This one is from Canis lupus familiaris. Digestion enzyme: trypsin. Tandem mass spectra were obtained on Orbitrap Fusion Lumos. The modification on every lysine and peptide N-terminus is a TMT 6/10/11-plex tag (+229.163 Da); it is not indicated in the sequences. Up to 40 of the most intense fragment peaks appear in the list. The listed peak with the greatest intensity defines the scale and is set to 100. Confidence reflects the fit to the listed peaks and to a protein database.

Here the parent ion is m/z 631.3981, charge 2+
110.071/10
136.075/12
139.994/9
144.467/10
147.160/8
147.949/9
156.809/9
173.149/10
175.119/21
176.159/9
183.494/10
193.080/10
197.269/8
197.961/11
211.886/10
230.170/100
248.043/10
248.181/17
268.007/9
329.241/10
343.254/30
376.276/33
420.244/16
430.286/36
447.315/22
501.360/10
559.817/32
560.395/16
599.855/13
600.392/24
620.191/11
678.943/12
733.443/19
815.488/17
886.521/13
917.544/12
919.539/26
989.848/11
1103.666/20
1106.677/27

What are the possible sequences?
LSVASQAK, 99%

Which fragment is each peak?
230.170 (whole tag) | 343.254 (b1) | 376.276 (y1) | 430.286 (b2) | 447.315 (y2) | 501.360 (a3) | 600.392 (b4) | 733.443 (y5) | 815.488 (b6) | 886.521 (b7) | 919.539 (y7)